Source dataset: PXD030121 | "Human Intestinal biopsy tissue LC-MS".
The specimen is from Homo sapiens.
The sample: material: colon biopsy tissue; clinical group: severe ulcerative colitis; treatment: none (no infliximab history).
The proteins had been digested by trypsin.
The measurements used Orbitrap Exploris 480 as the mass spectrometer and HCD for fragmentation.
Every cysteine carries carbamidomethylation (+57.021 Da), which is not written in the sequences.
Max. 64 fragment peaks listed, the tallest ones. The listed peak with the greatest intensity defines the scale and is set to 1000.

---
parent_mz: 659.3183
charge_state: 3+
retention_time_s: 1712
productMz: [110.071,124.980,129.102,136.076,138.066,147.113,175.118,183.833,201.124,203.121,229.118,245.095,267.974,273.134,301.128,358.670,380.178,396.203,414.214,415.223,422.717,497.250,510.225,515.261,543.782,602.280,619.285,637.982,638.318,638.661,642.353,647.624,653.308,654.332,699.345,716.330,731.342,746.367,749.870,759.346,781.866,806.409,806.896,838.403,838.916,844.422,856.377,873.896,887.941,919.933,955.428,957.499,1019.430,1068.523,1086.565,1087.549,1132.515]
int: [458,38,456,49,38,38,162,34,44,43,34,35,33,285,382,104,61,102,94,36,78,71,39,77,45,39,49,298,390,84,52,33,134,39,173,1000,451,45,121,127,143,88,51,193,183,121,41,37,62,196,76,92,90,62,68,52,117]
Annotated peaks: {"175.118": "y1 +R", "619.285": "y6", "716.330": "y7 +P", "358.670": "y7^2", "844.422": "y8 +K", "422.717": "y8^2", "957.499": "y9 +L", "1086.565": "y10 +E", "543.782": "y10^2", "731.342": "y13^2 +PM(+15.99)M", "781.866": "y14^2 +T", "838.403": "y15^2 +I", "919.933": "y16^2 +Y", "301.128": "b2 +HY", "414.214": "b3 +I", "515.261": "b4 +T", "759.346": "b6 +PM(+15.99)", "380.178": "b6^2", "1019.430": "b8 +ME", "510.225": "b8^2", "1132.515": "b9 +L", "699.345": "y13-CH4SO^2", "749.870": "y14-CH4SO^2", "806.409": "y15-CH4SO^2", "887.941": "y16-CH4SO^2", "396.203": "b3-H2O", "497.250": "b4-H2O", "955.428": "b8-CH4SO", "1068.523": "b9-CH4SO", "273.134": "a2", "637.982": "p-CH4SO^3", "653.308": "p-H2O^3", "245.095": "PM(+15.99) internal", "110.071": "imm H", "136.076": "imm Y", "638.318": "p-CH4SO^3 M+1"}
Leading candidate: HYITPM(+15.99)MELKPNAGSDR
Posterior probability: 60%
Competing matches: HYITP(+15.99)MMELKPNAGSDR (confidence 35%)
The peaks do not settle the modification site.
Species: Homo sapiens